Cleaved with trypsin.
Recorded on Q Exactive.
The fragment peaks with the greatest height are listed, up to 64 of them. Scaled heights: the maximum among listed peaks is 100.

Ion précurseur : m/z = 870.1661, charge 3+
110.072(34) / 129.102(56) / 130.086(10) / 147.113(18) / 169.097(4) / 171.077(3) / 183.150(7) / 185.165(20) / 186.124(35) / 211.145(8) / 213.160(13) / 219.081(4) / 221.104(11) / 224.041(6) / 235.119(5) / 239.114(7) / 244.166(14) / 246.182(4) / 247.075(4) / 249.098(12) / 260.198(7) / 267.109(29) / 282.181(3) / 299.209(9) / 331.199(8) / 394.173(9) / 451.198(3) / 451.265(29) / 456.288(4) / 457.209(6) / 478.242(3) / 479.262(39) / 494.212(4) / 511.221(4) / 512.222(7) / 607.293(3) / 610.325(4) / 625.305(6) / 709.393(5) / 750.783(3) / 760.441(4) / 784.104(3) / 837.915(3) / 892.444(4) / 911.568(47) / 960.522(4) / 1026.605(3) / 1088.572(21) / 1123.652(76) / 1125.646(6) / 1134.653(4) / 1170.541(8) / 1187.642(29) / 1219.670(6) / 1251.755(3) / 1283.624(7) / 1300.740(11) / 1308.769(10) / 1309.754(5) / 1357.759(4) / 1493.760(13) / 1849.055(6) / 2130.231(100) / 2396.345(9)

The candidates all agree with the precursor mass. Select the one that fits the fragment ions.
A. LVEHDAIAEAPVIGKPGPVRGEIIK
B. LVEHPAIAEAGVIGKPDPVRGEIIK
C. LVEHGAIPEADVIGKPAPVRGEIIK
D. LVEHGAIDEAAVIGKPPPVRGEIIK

LVEHPAIAEAGVIGKPDPVRGEIIK, labeled B.

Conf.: 99%
Ion assignments:
mz,ion
147.113,y1
260.198,y2
911.568,y8
456.288,y8 2+
1026.605,y9
1123.652,y10
1251.755,y11
1308.769,y12
1849.055,y18
2130.231,y21
2396.345,y23
213.160,b2
479.262,b4
760.441,b7
960.522,b9
1088.572,b11
1187.642,b12
1300.740,b13
1357.759,b14
129.102,y1-H2O
130.086,y1-NH3
1125.646,y22-NH3 2+
185.165,a2
451.265,a4
169.097,int. PA
186.124,int. GK
235.119,int. HP
239.114,int. EH-CO
249.098,int. EH-H2O
267.109,int. EH
282.181,int. PAI
299.209,int. IGK
110.072,immonium H